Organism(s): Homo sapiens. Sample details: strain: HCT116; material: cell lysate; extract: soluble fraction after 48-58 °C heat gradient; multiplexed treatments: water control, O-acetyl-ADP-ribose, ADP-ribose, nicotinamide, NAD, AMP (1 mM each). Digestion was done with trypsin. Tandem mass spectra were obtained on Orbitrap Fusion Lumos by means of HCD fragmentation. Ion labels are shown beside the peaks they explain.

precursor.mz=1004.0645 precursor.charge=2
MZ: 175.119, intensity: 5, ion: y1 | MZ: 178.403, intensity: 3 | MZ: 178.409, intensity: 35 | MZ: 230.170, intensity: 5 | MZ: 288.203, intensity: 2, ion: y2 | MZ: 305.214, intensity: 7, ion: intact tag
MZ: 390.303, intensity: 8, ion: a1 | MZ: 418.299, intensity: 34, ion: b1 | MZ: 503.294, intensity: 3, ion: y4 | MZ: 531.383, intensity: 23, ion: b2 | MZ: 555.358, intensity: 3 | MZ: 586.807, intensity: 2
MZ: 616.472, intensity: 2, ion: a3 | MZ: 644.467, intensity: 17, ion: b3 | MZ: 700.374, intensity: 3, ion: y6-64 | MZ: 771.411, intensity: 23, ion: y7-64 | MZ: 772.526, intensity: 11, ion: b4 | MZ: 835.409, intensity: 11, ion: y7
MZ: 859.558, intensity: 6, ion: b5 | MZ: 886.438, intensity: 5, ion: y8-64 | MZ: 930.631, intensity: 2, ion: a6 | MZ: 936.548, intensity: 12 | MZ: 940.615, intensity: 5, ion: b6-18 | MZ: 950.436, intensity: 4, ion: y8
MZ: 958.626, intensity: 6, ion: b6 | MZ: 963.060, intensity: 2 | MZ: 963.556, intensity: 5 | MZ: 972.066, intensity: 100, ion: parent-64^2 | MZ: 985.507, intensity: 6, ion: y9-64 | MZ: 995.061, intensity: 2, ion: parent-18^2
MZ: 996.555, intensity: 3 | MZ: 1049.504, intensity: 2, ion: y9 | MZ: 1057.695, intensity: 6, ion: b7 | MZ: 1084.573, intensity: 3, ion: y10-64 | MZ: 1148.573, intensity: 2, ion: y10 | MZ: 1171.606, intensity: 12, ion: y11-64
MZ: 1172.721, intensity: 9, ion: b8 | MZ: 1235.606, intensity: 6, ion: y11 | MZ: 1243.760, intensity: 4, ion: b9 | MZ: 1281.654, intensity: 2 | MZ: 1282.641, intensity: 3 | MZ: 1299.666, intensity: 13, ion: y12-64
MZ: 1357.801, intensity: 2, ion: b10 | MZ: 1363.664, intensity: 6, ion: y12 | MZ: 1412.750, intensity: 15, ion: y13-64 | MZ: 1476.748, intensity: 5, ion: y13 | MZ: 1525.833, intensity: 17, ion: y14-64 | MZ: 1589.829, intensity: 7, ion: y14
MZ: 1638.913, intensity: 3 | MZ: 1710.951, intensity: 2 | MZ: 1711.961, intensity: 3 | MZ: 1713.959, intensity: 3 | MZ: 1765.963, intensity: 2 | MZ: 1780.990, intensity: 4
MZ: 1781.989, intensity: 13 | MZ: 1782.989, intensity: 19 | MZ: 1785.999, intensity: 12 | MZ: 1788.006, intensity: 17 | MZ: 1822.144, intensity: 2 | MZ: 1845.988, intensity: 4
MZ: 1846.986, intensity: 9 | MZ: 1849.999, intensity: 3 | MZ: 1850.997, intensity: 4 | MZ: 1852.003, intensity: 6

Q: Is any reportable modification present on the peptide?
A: Yes, it carries a TMTpro tag on the N-terminus and oxidation on M11.

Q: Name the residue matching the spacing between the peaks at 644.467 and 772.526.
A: With a residue mass of 128.059, glutamine (Q) matches the gap of 128.059.

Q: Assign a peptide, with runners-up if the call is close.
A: (tmtpro)-LLLQSVVDANM(ox)NTLR
Posterior probability: 99%
Also possible: -

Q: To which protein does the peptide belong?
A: Beta-mannosidase (MANBA, O00462), residues 374 to 388.

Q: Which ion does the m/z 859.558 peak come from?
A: At m/z 859.558: b5, corresponding to the first 5 residues (LLLQS), charge 1+.

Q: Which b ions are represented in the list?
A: b1, b2, b3, b4, b5, b6, b7, b8, b9 and b10.

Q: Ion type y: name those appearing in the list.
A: y1, y2, y4, y7, y8, y9, y10, y11, y12, y13 and y14.